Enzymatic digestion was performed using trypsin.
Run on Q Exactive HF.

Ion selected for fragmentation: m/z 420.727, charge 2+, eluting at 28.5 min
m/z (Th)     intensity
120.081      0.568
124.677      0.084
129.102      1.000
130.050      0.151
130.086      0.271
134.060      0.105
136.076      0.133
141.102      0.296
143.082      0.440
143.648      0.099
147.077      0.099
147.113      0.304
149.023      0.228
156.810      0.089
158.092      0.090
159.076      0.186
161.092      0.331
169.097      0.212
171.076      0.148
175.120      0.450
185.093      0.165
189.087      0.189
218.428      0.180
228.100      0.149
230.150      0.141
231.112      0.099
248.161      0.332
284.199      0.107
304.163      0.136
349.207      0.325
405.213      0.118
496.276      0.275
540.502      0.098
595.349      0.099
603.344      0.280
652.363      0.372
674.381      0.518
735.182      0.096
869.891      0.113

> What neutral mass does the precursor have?
From (m/z − 1.00728) × 2 we get 839.439 Da.

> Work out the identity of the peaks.
147.113: y1
248.161: y2
349.207: y3
496.276: y4
595.349: y5
652.363: y6
189.087: b2
129.102: y1-H2O
130.086: y1-NH3
230.150: y2-H2O
171.076: b2-H2O
228.100: b3-H2O
161.092: a2
304.163: internal GVF
405.213: internal TGVF
120.081: imm. F

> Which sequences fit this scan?
STGVFTTK, high

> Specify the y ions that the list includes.
y1, y2, y3, y4, y5 and y6.

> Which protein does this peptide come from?
Glyceraldehyde-3-phosphate dehydrogenase (IFM46972_04506, A0A8H3NNS8, Aspergillus udagawae), residues 137 to 144 (other genes whose proteins hold it: 6).